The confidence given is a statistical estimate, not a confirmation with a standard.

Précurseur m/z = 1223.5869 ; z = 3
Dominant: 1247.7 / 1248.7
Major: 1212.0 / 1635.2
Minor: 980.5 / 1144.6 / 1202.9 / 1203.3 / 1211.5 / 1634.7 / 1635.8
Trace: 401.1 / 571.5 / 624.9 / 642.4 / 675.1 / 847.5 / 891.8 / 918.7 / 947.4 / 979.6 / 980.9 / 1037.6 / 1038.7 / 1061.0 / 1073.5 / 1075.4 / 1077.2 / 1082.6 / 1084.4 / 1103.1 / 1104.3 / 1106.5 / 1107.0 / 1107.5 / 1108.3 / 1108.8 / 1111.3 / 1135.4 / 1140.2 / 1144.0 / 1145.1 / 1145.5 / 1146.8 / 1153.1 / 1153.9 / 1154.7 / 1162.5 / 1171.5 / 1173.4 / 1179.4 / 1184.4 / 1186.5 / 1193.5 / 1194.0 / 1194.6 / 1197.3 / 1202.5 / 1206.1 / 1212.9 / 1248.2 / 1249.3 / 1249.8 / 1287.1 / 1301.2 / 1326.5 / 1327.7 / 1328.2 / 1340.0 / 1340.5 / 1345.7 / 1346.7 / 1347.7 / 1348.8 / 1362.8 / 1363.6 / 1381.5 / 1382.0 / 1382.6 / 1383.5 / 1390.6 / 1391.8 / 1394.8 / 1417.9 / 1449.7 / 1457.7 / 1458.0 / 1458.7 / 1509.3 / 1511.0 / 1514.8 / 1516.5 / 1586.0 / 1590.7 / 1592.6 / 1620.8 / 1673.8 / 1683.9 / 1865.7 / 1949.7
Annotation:
m/z 401.1: y3
m/z 642.4: y6
m/z 980.5: y9
m/z 1037.6: y10
m/z 1038.7: y10 isotope
m/z 1073.5: b11-H2O
m/z 1202.5: b24-H2O++
m/z 1203.3: b24-NH3++
m/z 1212.0: b24++
m/z 1247.7: y12
m/z 1417.9: y14
m/z 1449.7: b15
m/z 1457.7: b29++
m/z 1635.2: b33++
m/z 1635.8: b17
m/z 1865.7: b19
Interpretation: GAQASAPHLEESAAEDATEEQEAVPLGPQLAAVPER
P(correct): 0.90
Elemental formula: C155H246N44O59
Monoisotopic mass: 3667.7602 Da
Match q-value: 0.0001
Protein match: SURP motif domain-containing protein (AB1Y20_019295, A0AB34JRE1)
Taxon: Prymnesium parvum

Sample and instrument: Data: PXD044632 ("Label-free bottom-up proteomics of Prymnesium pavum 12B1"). The sample derives from Prymnesium parvum. Enzymatic digestion was performed using trypsin. Fragmentation: CID; instrument: Orbitrap Fusion. MS2 resolution: low (0.5 m/z tolerance).